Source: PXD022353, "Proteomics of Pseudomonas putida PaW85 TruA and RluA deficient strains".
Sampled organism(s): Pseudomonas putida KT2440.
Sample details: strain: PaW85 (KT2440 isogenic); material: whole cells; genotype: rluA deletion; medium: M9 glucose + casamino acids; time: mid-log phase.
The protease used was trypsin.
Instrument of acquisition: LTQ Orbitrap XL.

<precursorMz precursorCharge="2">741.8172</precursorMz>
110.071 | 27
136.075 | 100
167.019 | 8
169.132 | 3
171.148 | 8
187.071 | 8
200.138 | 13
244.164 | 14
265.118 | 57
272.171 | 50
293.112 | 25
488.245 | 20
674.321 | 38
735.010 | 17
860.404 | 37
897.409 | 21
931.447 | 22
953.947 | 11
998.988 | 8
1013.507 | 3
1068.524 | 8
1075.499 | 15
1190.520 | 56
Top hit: YEDGSAWWSEPR
How sure: confident
Modified residues: none | Molecular formula: C67H87N17O22 | Calculated monoisotopic mass: 1481.6212 Da | Precursor error: -0.9 ppm | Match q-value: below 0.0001 | From protein: Peptidase C39 family protein (PP_2447, Q88K45) | Protein positions: 148-159 | Protein's organism: Pseudomonas putida
Peak labels: {"136.08": "Y immonium", "265.12": "a2", "272.17": "y2", "293.11": "b2", "488.25": "y4", "674.32": "y5", "860.40": "y6", "931.45": "y7", "1075.50": "y9", "1190.52": "y10"}